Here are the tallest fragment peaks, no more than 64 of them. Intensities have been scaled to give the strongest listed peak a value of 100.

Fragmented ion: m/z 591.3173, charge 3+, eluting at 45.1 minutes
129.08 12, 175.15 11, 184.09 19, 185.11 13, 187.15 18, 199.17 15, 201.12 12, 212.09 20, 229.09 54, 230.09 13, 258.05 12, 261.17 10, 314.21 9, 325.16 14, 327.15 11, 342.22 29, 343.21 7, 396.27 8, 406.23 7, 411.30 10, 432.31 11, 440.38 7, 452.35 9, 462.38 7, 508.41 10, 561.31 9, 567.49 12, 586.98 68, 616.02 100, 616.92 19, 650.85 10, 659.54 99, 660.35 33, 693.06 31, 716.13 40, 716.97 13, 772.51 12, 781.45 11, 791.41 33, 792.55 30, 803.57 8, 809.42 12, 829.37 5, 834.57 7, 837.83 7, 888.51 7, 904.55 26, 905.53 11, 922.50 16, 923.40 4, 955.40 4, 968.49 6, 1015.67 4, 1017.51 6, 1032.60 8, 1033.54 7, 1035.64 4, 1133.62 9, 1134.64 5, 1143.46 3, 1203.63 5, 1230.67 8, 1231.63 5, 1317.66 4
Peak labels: [(175.15, "y1"), (432.31, "y3"), (561.31, "y4"), (660.35, "y5"), (791.41, "y6"), (396.27, "y6++"), (904.55, "y7"), (1032.60, "y8"), (1133.62, "y9"), (567.49, "y9++"), (1230.67, "y10"), (616.02, "y10++"), (1317.66, "y11"), (659.54, "y11++"), (716.13, "y12++"), (772.51, "y13++"), (829.37, "y14++"), (229.09, "b2"), (342.22, "b3"), (212.09, "b2-NH3"), (325.16, "b3-NH3"), (201.12, "a2"), (314.21, "a3"), (905.53, "y7 iso1"), (1134.64, "y9 iso1"), (1231.63, "y10 iso1")]
Suggested sequence: NNLLSPTQIMVEKER
Estimated probability: 99%
Alternative assignments: none close
Chemical formula: C75H130N22O25S
Calculated mass: 1770.9298 Da
Precursor error: +0.1 ppm
Share of listed intensity explained: 56%
Bond coverage: 13 of 14
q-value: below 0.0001
Protein: RCC1 and BTB domain-containing protein 1 (Rcbtb1, Q6NXM2)
Residues the ladder does not order: K13-E14

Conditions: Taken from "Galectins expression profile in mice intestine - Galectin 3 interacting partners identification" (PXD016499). The sample comes from Mus musculus. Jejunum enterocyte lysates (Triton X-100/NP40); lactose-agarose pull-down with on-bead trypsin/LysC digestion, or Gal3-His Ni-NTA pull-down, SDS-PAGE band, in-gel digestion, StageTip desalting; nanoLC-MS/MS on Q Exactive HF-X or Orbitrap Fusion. Sample details: strain: C57BL/6; material: jejunum enterocytes. Cleaved with trypsin. Precursor fragmentation: HCD. Fragment m/z values are accurate only to about 0.5.